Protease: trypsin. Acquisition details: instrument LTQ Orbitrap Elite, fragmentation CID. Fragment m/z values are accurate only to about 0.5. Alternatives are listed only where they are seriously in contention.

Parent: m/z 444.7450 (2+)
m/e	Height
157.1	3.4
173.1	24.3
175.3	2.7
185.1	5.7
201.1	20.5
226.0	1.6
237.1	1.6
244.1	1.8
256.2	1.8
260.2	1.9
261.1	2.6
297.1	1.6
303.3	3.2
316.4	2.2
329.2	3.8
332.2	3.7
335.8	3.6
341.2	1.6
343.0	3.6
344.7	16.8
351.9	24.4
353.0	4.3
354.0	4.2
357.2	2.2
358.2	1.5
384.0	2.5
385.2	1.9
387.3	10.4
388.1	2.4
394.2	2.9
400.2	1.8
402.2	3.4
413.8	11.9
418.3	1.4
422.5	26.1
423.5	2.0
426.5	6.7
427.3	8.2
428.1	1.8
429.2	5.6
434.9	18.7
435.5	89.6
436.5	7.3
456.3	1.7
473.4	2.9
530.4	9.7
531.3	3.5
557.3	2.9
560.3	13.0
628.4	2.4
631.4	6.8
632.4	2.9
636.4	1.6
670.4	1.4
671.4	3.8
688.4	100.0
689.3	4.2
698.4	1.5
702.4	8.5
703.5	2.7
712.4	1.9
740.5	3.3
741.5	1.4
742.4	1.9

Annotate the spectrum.
| m/z | ion |
|---|---|
| 261.1 | y2 |
| 332.2 | y3 |
| 560.3 | y5 |
| 688.4 | y6 |
| 344.7 | y6^2 |
| 394.2 | y7^2 |
| 201.1 | b2 |
| 329.2 | b3 |
| 557.3 | b5 |
| 628.4 | b6 |
| 671.4 | y6-17 |
| 173.1 | a2 |
| 427.3 | b4-17 or y4-18 |
| 435.5 | prec-18^2 |
| 689.3 | y6 isotope |

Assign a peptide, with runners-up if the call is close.
TVQDLANK - 99%

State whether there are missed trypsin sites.
None present.

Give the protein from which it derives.
Disulfide reductase (BAE30_06745, A0A1E7YWJ5), residues 103 to 110 (shared; other genes: 2).